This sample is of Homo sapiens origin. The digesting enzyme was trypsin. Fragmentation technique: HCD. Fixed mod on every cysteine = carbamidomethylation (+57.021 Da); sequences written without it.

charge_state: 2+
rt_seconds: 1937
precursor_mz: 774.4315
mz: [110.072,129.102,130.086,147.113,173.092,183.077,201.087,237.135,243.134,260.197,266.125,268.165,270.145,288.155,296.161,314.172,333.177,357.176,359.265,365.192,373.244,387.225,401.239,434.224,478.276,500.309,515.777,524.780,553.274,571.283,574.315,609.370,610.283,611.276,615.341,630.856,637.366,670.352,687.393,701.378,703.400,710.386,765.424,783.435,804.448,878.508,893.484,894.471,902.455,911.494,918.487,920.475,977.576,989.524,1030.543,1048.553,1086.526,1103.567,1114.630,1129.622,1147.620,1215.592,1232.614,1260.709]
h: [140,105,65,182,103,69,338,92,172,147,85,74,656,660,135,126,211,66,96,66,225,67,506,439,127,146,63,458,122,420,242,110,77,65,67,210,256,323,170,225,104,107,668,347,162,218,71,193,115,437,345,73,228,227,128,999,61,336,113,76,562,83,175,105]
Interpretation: SSLIVHQIVHTGEK
ID confidence: very strong
Formula: C68H114N20O21
Monoisotopic mass: 1546.8467 Da
Intensity explained: 75%
Bonds covered: 11 of 13
Measured neutral mass: 1546.848 Da
What each peak is: imm. H at 110.07; y1-18 at 129.10; y1-17 at 130.09; y1 at 147.11; internal VH at 237.14; internal HQ at 266.13; b3-18 at 270.15; b3 at 288.16; y3 at 333.18; internal VHQ at 365.19; a4 at 373.24; b4 at 401.24; y4 at 434.22; internal IVHQ at 478.28; b5 at 500.31; y9-18^2 at 515.78; y9^2 at 524.78; y5-18 at 553.27; y5 at 571.28; y10^2 at 574.32; a6 at 609.37; y11^2 at 630.86; b6 at 637.37; y6 at 670.35; y12^2 at 687.39; b13^2 at 701.38; b7 at 765.42; y7 at 783.44; b8 at 878.51; y8-18 at 893.48; y8-17 at 894.47; y8 at 911.49; b9 at 977.58; y9-18 at 1030.54; y9 at 1048.55; b10 at 1114.63; y10 at 1147.62; y11 at 1260.71